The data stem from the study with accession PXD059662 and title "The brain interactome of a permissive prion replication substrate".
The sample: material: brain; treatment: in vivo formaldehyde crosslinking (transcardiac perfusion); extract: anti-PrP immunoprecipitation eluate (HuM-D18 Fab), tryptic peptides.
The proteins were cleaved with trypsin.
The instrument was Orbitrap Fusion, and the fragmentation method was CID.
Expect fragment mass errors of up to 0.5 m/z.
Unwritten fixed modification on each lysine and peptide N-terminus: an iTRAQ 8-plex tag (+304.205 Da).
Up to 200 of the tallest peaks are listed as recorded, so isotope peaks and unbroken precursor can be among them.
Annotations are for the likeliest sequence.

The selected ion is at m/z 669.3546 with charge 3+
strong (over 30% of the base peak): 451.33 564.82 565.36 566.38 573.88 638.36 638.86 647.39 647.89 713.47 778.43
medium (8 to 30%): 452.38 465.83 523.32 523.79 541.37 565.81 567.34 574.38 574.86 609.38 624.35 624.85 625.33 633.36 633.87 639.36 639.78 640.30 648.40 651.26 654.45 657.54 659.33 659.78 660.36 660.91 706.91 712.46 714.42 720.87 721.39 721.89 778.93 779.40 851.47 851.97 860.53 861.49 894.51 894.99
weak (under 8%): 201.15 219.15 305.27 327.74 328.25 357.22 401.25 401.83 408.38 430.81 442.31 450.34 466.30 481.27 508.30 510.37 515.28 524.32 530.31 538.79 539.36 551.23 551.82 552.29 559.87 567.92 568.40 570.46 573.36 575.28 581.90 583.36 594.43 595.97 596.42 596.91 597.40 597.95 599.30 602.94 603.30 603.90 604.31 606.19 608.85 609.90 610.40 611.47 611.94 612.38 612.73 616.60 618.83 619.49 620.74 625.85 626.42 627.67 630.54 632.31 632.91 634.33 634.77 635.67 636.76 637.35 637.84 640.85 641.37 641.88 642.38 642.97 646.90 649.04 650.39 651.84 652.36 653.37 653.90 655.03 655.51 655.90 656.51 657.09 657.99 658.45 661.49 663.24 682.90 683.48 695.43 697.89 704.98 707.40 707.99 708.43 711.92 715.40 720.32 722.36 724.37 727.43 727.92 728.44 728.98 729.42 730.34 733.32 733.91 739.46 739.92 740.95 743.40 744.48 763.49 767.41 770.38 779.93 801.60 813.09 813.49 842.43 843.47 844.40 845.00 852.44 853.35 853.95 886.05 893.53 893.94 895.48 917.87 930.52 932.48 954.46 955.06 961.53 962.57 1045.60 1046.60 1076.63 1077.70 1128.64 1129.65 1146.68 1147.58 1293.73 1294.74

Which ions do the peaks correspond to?
451.33  y1
566.38  y2
713.47  y3
860.53  y4
961.53  y5
1076.63  y6
442.31  b1
541.37  b2
654.45  b3
801.60  b4
930.52  b5
465.83  b5^2+
1045.60  b6
1146.68  b7
573.88  b7^2+
1293.73  b8
647.39  b8^2+
720.87  b9^2+
778.43  b10^2+
564.82  b7-H2O^2+
638.36  b8-H2O^2+
523.32  b6^2+ or b2-H2O
452.38  y1 13C
567.34  y2 13C
714.42  y3 13C
861.49  y4 13C
962.57  y5 13C
1046.60  b6 13C
1077.70  y6 13C
1147.58  b7 13C

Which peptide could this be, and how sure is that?
HVLFEDTFFDK
Reliability: 0.99

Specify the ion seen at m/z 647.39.
The signal at m/z 647.39 is annotated b8^2+: the first 8 residues (HVLFEDTF), charge 2+.